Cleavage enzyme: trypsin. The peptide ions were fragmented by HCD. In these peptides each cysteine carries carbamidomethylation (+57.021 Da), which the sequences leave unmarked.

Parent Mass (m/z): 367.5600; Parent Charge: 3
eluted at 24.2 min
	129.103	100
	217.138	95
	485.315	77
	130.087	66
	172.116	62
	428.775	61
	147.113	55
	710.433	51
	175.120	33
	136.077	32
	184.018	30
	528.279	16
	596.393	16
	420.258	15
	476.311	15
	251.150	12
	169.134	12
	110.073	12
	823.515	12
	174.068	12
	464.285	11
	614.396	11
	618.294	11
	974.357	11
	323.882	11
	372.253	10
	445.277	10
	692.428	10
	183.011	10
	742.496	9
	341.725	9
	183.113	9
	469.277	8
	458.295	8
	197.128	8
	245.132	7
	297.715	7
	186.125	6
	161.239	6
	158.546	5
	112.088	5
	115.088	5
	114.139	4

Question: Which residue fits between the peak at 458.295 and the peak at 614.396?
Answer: The gap is 156.101, which matches arginine (R), residue mass 156.101.

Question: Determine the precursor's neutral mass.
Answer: 1099.658 Da, calculated as (m/z − 1.00728) × 3.

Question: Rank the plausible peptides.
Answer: MLNKRPTLK
P(correct): 99%

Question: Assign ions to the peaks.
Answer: 147.113 -> y1, 458.295 -> y4, 614.396 -> y5, 742.496 -> y6, 428.775 -> y7++, 485.315 -> y8++, 323.882 -> y8+++, 245.132 -> b2, 129.103 -> y1-H2O, 130.087 -> y1-NH3, 596.393 -> y5-H2O, 420.258 -> y7-NH3++, 476.311 -> y8-H2O++, 469.277 -> b8-NH3++, 217.138 -> a2, 112.088 -> imm R-NH3